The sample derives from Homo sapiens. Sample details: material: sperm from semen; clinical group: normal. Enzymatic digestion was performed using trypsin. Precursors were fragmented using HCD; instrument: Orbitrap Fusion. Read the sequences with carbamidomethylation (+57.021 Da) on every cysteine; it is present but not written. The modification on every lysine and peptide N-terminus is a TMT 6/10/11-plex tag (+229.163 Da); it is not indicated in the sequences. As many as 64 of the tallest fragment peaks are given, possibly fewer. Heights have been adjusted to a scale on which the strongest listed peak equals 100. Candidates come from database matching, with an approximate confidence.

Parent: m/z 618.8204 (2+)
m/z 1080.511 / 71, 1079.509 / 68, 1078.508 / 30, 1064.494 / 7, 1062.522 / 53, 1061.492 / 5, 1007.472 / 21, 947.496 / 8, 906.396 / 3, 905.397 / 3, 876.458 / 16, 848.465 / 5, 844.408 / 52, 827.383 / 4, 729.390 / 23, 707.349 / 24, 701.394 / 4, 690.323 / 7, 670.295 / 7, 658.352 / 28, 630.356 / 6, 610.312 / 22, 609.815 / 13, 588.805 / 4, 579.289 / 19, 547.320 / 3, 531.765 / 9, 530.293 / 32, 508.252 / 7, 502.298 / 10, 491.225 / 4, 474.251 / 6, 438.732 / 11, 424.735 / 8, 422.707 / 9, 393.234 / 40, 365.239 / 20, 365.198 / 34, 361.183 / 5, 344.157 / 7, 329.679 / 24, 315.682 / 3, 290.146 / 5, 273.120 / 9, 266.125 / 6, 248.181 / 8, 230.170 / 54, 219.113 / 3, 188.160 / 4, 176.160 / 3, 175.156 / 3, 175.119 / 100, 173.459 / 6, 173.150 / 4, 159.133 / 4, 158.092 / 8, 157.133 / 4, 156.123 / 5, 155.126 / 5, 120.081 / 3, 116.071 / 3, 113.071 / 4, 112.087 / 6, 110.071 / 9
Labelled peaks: imm H = 110.07 | imm R-NH3 = 112.09 | imm F = 120.08 | y1-NH3 = 158.09 | y1 = 175.12 | internal AF = 219.11 | whole tag = 230.17 | internal HQ = 266.13 | y2-NH3 = 273.12 | y2 = 290.15 | y3-NH3 = 344.16 | y3 = 361.18 | b4^2 = 365.20 | a1 = 365.24 | b1 = 393.23 | y7^2 = 422.71 | b5^2 = 438.73 | b6^2 = 474.25 | y4-NH3 = 491.23 | a2 = 502.30 | y4 = 508.25 | b2 = 530.29 | b7^2 = 531.77 | y5 = 579.29 | precursor-H2O^2 = 609.82 | precursor-NH3^2 = 610.31 | a3 = 630.36 | b3 = 658.35 | y6-NH3 = 690.32 | a4 = 701.39 | y6 = 707.35 | b4 = 729.39 | y7-NH3 = 827.38 | y7 = 844.41 | a5 = 848.47 | b5 = 876.46 | b6 = 947.50 | b7 = 1062.52
Ranking:
* YHQAFADR: very high
Molecular formula: C53[13C]4H82N15[15N]O15
Intensity explained: 69%
Organism: Homo sapiens
Precursor neutral mass: 1235.626 Da
Residues the ladder does not order: none